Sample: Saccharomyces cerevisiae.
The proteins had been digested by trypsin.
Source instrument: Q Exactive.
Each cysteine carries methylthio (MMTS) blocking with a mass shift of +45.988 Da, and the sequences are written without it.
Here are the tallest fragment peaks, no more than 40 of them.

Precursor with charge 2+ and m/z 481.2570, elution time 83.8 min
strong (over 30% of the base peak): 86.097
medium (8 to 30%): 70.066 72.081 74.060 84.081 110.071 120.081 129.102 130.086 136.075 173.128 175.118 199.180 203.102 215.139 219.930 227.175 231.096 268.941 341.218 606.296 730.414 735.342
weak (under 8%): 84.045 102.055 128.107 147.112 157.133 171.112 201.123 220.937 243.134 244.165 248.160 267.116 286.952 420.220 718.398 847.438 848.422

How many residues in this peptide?
8 residues.

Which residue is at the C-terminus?
Residue: arginine (R).

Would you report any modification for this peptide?
Negative.

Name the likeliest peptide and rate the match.
1) LLEWSSAR, probability 0.90

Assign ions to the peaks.
175.118 is y1+ | 420.220 is y4+ | 606.296 is y5+ | 735.342 is y6+ | 848.422 is y7+ | 227.175 is b2+ | 199.180 is a2+ | 84.045 is immonium E-H2O | 86.097 is immonium L/I | 102.055 is immonium E

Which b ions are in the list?
b2.